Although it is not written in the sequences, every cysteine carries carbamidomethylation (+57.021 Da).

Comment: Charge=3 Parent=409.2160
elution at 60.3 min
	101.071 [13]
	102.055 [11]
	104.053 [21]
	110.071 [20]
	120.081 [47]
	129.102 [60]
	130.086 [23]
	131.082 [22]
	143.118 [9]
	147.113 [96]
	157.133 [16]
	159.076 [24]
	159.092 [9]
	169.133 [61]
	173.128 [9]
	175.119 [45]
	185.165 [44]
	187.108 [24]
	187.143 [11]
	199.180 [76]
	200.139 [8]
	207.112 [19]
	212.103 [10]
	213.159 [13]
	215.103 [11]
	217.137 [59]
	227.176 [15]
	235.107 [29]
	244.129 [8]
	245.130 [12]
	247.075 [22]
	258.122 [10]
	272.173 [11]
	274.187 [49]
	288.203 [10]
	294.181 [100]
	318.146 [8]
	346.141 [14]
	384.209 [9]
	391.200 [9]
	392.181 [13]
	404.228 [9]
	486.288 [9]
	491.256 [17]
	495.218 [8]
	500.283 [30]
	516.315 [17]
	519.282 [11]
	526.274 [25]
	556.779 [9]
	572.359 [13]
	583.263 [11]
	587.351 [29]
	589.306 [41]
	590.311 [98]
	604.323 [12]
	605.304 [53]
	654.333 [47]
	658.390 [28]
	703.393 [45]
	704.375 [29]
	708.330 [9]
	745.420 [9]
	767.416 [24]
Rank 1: LMDVIQHDVR
Est. probability: 0.99
Could also be: none close
Mods: none; Mass error: -1.9 ppm; Neutral mass: 1224.626 Da
Peak labels: 175.119 y1, 274.187 y2, 526.274 y4, 654.333 y5, 767.416 y6, 384.209 y6(2+), 491.256 y8(2+), 556.779 y9(2+), 245.130 b2, 217.137 a2, 346.141 MDV internal, 101.071 imm. Q, 104.053 imm. M, 110.071 imm. H

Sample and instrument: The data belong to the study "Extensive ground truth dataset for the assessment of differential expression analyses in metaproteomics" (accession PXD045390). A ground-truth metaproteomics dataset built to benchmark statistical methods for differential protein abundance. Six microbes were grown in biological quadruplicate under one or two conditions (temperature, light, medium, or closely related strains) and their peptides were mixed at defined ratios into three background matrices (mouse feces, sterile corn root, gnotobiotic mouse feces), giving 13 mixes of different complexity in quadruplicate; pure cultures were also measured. Enzymatic digestion was performed using trypsin. Measured on Orbitrap Exploris 480 (HCD).